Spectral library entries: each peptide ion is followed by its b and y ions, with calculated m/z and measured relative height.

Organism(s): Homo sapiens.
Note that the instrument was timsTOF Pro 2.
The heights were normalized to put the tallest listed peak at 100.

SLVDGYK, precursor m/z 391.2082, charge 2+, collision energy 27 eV
367.198: 90% = y(3)
415.219: 3% = b(4)
472.240: 12% = b(5)
482.225: 100% = y(4)
581.293: 63% = y(5)

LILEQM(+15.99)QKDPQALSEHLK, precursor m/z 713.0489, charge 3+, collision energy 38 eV
340.259: 58% = b(3)
397.256: 29% = y(3)
469.302: 40% = b(4)
511.785: 58% = y(9)²⁺
526.298: 47% = y(4)
569.299: 49% = y(10)²⁺
613.330: 93% = y(5)
633.346: 62% = y(11)²⁺
706.366: 73% = b(12)²⁺
726.414: 96% = y(6)
744.396: 22% = b(6)
770.893: 100% = y(13)²⁺
797.452: 53% = y(7)
872.455: 35% = b(7)
899.444: 61% = y(15)²⁺
925.510: 8% = y(8)
955.986: 48% = y(16)²⁺
1022.563: 52% = y(9)
1115.577: 100% = b(9)
1137.590: 68% = y(10)
1265.685: 57% = y(11)

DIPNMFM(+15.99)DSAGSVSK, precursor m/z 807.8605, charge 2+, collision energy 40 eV
420.245: 59% = y(4)
571.254: 51% = b(5)
635.336: 53% = y(7)
750.363: 68% = y(8)
865.358: 100% = b(7)
897.398: 47% = y(9)
1044.467: 64% = y(10)
1067.417: 10% = b(9)
1175.507: 41% = y(11)
1386.603: 100% = y(13)

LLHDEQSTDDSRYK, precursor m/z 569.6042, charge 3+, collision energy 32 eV
334.672: 58% = y(5)²⁺
364.234: 30% = b(3)
553.309: 19% = y(4)
608.304: 39% = b(5)
668.336: 85% = y(5)
672.289: 77% = y(11)²⁺
736.362: 28% = b(6)
740.819: 65% = y(12)²⁺
783.363: 100% = y(6)
823.394: 22% = b(7)
884.411: 54% = y(7)
971.443: 60% = y(8)
1099.501: 46% = y(9)

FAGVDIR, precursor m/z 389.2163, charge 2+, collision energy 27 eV
219.113: 9% = b(2)
276.134: 11% = b(3)
288.203: 64% = y(2)
403.230: 25% = y(3)
502.298: 10% = y(4)
559.320: 99% = y(5)
630.357: 100% = y(6)

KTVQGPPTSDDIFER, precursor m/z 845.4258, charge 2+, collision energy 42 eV
451.230: 48% = y(3)
457.277: 68% = b(4)
564.314: 48% = y(4)
679.341: 65% = y(5)
809.452: 69% = b(8)
1079.500: 43% = y(9)
1176.553: 100% = y(10)
1233.575: 23% = y(11)
1361.633: 31% = y(12)
1561.749: 39% = y(14)

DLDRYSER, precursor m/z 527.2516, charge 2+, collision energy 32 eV
391.194: 100% = y(3)
554.257: 79% = y(4)
750.342: 59% = b(6)
825.385: 78% = y(6)
879.384: 63% = b(7)

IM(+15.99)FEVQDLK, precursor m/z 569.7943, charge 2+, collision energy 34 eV
260.197: 44% = y(2)
261.127: 34% = b(2)
375.224: 22% = y(3)
408.195: 15% = b(3)
503.282: 27% = y(4)
537.238: 26% = b(4)
602.351: 36% = y(5)
636.306: 19% = b(5)
731.393: 56% = y(6)
878.462: 100% = y(7)
879.392: 20% = b(7)
1025.497: 33% = y(8)

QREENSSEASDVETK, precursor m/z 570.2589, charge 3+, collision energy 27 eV
372.667: 87% = b(6)²⁺
414.210: 72% = b(3)
476.271: 92% = y(4)
480.704: 88% = b(8)²⁺
516.223: 74% = b(9)²⁺
543.252: 42% = b(4)
591.298: 37% = y(5)
657.295: 83% = b(5)
678.330: 99% = y(6)
744.327: 52% = b(6)
749.368: 45% = y(7)
831.359: 100% = b(7)
878.410: 49% = y(8)
960.402: 65% = b(8)
965.442: 21% = y(9)
1052.474: 44% = y(10)
1233.498: 62% = b(11)

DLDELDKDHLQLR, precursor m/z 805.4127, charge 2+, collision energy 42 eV
344.145: 81% = b(3)
473.188: 37% = b(4)
529.346: 50% = y(4)
586.272: 57% = b(5)
666.405: 34% = y(5)
701.299: 68% = b(6)
781.432: 62% = y(6)
909.526: 35% = y(7)
944.421: 35% = b(8)
1024.553: 32% = y(8)
1081.480: 15% = b(9)
1137.637: 100% = y(9)
1322.622: 29% = b(11)
1435.706: 27% = b(12)

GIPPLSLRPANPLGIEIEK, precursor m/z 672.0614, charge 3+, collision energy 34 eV
558.830: 75% = b(11)²⁺
607.356: 95% = b(12)²⁺
663.898: 90% = b(13)²⁺
688.388: 75% = y(6)
725.425: 100% = y(13)²⁺
768.941: 83% = y(14)²⁺
825.483: 78% = y(15)²⁺
874.009: 100% = y(16)²⁺
898.524: 73% = y(8)
922.536: 94% = y(17)²⁺

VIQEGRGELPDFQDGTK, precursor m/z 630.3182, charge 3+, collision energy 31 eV
213.160: 58% = b(2)
454.211: 47% = y(8)²⁺
548.267: 44% = y(5)
695.336: 19% = y(6)
710.347: 66% = y(13)²⁺
774.868: 30% = y(14)²⁺
810.363: 5% = y(7)
838.897: 100% = y(15)²⁺
869.448: 22% = b(8)
895.439: 58% = y(16)²⁺
907.416: 39% = y(8)
982.532: 35% = b(9)
1020.500: 19% = y(9)